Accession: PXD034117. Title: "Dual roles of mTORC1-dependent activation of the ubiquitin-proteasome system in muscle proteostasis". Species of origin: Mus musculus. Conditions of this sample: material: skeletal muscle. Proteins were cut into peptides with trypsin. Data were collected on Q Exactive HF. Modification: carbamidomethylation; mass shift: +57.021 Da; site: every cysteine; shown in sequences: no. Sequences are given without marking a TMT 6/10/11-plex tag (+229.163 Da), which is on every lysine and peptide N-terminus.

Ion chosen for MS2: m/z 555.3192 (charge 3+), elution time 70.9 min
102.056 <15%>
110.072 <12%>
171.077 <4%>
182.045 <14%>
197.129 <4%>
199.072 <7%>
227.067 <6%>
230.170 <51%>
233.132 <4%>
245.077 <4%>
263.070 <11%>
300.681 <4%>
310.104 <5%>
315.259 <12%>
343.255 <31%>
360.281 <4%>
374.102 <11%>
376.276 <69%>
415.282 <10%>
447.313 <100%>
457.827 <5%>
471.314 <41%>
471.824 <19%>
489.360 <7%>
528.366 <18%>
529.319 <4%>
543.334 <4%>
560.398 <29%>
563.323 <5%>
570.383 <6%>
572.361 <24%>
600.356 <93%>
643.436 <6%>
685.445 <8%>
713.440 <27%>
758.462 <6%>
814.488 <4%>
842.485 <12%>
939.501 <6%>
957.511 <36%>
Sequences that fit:
  IQELEDM[Oxidation]LAK (0.99)
Intensity explained: 80%
Cleavages seen: 9 of 9
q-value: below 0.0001
Measured neutral mass: 1662.936 Da
Residues the ladder does not order: none
Labelled peaks: immonium E 102.056; internal ED-H2O 227.067; whole tag 230.170; internal ED 245.077; internal DM[Oxidation] 263.070; a1 315.259; b1 343.255; y1 376.276; y2 447.313; b2 471.314; y3 560.398; a3 572.361; b3 600.356; y4-CH4SO 643.436; a4 685.445; b4 713.440; y5-CH4SO 758.462; a5 814.488; b5 842.485; b6-H2O 939.501; b6 957.511